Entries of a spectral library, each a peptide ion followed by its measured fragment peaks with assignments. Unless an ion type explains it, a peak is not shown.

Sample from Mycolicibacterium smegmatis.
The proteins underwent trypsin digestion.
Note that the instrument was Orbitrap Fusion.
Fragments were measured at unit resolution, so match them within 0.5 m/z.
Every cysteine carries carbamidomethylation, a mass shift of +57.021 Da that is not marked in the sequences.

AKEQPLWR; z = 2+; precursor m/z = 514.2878
m/z=157.09; intensity=70; ion=y1-H2O
m/z=158.07; intensity=157; ion=y1-NH3
m/z=159.08; intensity=144; ion=imm. W
m/z=175.12; intensity=683; ion=y1
m/z=200.24; intensity=304; ion=b2
m/z=311.17; intensity=160; ion=b3-H2O
m/z=329.28; intensity=176; ion=b3
m/z=344.23; intensity=108; ion=y2-NH3
m/z=439.34; intensity=227; ion=b4-H2O
m/z=457.27; intensity=149; ion=b4
m/z=478.84; intensity=225; ion=y7^2
m/z=571.36; intensity=818; ion=y4
m/z=572.36; intensity=212; ion=y4 iso1
m/z=681.39; intensity=71; ion=y5-H2O
m/z=682.35; intensity=110; ion=y5-NH3
m/z=699.41; intensity=316; ion=y5
m/z=828.45; intensity=999; ion=y6
m/z=829.45; intensity=263; ion=y6 iso1
Chance of being right: 0.99

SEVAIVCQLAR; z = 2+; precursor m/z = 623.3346
m/z=199.18; intensity=439; ion=b2-H2O
m/z=217.09; intensity=248; ion=b2
m/z=229.15; intensity=999; ion=y2-NH3
m/z=316.14; intensity=861; ion=b3
m/z=342.29; intensity=230; ion=y3-NH3
m/z=387.24; intensity=310; ion=b4
m/z=482.23; intensity=164; ion=b5-H2O
m/z=746.56; intensity=268; ion=y6
m/z=887.52; intensity=150; ion=b8
Chance of being right: 0.99

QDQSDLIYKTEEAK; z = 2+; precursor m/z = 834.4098
m/z=129.16; intensity=427; ion=y1-H2O
m/z=147.08; intensity=133; ion=y1
m/z=218.21; intensity=422; ion=y2
m/z=227.05; intensity=239; ion=b2-NH3
m/z=244.17; intensity=387; ion=b2
m/z=329.14; intensity=181; ion=y3-H2O
m/z=347.32; intensity=202; ion=y3
m/z=355.14; intensity=386; ion=b3-NH3
m/z=372.18; intensity=269; ion=b3
m/z=476.26; intensity=217; ion=y4
m/z=556.33; intensity=343; ion=b5-H2O
m/z=557.27; intensity=443; ion=b5-NH3
m/z=559.25; intensity=253; ion=y5-H2O
m/z=577.40; intensity=446; ion=y5
m/z=670.28; intensity=179; ion=b6-NH3
m/z=687.40; intensity=220; ion=b6 or y6-H2O
m/z=705.41; intensity=396; ion=y6
m/z=706.28; intensity=191; ion=y6 iso1
m/z=770.40; intensity=273; ion=y13^2
m/z=825.60; intensity=999; ion=prec-H2O^2
m/z=868.47; intensity=823; ion=y7
m/z=981.54; intensity=382; ion=y8
m/z=1094.60; intensity=185; ion=y9
m/z=1296.65; intensity=234; ion=y11
Chance of being right: 0.99

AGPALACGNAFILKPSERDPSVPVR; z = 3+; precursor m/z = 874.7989
m/z=129.10; intensity=206; ion=b2
m/z=175.20; intensity=399; ion=y1
m/z=226.16; intensity=255; ion=b3
m/z=269.16; intensity=212; ion=a4
m/z=297.28; intensity=326; ion=b4
m/z=382.25; intensity=208; ion=a5
m/z=481.28; intensity=111; ion=b6
m/z=619.80; intensity=107; ion=y11^2 or b13-H2O^2
m/z=654.41; intensity=735; ion=y6
m/z=655.43; intensity=199; ion=y6 iso1
m/z=684.00; intensity=192; ion=y12^2 or b14-H2O^2
m/z=832.36; intensity=218; ion=y23^3
m/z=991.69; intensity=471; ion=y18^2
m/z=1071.75; intensity=591; ion=y19^2
m/z=1107.40; intensity=999; ion=y20^2
m/z=1163.94; intensity=311; ion=y21^2
Chance of being right: 0.99